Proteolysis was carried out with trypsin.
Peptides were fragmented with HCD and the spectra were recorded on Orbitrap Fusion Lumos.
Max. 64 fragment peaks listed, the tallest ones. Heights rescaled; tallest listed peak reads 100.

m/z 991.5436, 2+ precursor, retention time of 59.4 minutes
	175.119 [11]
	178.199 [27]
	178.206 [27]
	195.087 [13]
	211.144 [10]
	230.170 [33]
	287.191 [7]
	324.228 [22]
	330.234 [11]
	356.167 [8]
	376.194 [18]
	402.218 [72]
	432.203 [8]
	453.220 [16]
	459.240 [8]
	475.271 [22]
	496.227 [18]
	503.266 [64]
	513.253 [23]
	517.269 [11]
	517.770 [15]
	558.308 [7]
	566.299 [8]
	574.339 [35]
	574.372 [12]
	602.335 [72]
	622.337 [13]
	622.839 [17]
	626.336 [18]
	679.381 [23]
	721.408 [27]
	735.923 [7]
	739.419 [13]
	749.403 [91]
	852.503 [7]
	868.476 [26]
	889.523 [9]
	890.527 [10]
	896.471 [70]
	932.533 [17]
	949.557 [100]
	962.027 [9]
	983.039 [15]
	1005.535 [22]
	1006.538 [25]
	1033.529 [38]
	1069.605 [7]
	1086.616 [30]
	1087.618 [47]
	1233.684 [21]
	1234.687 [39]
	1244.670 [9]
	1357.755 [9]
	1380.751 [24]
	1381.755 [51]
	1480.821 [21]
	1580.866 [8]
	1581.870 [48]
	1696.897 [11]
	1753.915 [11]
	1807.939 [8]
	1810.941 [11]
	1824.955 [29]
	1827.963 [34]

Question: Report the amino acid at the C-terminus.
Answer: Arginine, symbol R.

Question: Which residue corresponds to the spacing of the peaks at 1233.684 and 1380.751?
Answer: The gap is 147.067, which matches phenylalanine (F), residue mass 147.068.

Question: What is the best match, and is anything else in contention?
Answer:
- [TMT6plex]-GDTVFFHPLLIHGSGR 0.99

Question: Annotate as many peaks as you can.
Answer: {"y1": 175.119, "HG internal": 195.087, "PL internal": 211.144, "whole tag": 230.170, "b1": 287.191, "PLL internal": 324.228, "y4": 376.194, "b2": 402.218, "FFH internal": 432.203, "a3": 475.271, "y5-NH3": 496.227, "b3": 503.266, "y5": 513.253, "a4": 574.339, "PLLIH internal": 574.372, "b4": 602.335, "b9 2+": 622.337, "b9 2+ iso1": 622.839, "y6": 626.336, "y7-H2O": 721.408, "y7": 739.419, "b5": 749.403, "y8": 852.503, "a6": 868.476, "b6": 896.471, "y9-NH3": 932.533, "y9": 949.557, "precursor-NH3 2+": 983.039, "a7": 1005.535, "a7 iso1": 1006.538, "b7": 1033.529, "y10": 1086.616, "y11": 1233.684, "y12": 1380.751, "y14": 1580.866}

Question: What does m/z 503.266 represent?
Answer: Peak at m/z 503.266, assigned b3: the first 3 residues (GDT), charge 1+.